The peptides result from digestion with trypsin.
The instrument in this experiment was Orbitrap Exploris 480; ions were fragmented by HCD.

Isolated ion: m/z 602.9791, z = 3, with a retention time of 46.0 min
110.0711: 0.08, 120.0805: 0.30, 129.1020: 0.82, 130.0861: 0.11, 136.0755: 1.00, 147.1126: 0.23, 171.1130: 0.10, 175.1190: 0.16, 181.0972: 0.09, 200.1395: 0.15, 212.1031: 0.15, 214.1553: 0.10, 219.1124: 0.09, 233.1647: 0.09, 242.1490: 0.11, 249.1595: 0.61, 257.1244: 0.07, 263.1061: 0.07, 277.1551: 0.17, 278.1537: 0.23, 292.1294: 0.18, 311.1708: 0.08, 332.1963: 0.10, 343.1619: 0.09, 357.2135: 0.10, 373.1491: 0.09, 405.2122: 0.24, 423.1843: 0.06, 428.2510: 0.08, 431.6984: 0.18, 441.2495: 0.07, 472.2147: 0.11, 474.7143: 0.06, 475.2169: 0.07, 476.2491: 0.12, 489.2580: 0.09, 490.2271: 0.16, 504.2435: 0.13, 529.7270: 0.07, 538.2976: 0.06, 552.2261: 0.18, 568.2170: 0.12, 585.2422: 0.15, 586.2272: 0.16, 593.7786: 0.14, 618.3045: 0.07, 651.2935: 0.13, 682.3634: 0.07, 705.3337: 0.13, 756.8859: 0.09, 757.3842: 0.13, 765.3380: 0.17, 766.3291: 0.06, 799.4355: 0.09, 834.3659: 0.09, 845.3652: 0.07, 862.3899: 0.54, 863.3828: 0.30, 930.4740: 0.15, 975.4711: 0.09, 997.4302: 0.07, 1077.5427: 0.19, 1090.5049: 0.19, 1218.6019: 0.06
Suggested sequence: IYQIAKN[Deamidated]LPNVC[Carbamidomethyl]NMK [0.98]
Modified residues: deamidation on N7 and carbamidomethylation on C12; Calculated monoisotopic mass: 1805.9168 Da; Error: -0.7 ppm; Matched intensity: 63%; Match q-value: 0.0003; Neutral mass: 1805.915 Da
Interpreted peaks:
- 129.1020: y1-H2O
- 130.0861: y1-NH3
- 136.0755: imm. Y
- 147.1126: y1
- 200.1395: internal AK
- 212.1031: internal PN
- 214.1553: internal QI-CO
- 242.1490: internal QI
- 249.1595: a2
- 277.1551: b2
- 278.1537: y2
- 292.1294: internal YQ
- 311.1708: internal PNV
- 357.2135: internal KN[Deamidated]L
- 405.2122: b3
- 423.1843: y7-NH3^2
- 428.2510: internal IAKN[Deamidated]
- 431.6984: y7^2
- 476.2491: internal YQIA
- 552.2261: y4
- 585.2422: internal PNVC[Carbamidomethyl]N
- 651.2935: y5
- 756.8859: b13-NH3^2
- 757.3842: y13-NH3^2
- 765.3380: y6
- 845.3652: y7-NH3
- 862.3899: y7
- 975.4711: y8
- 1090.5049: y9
- 1218.6019: y10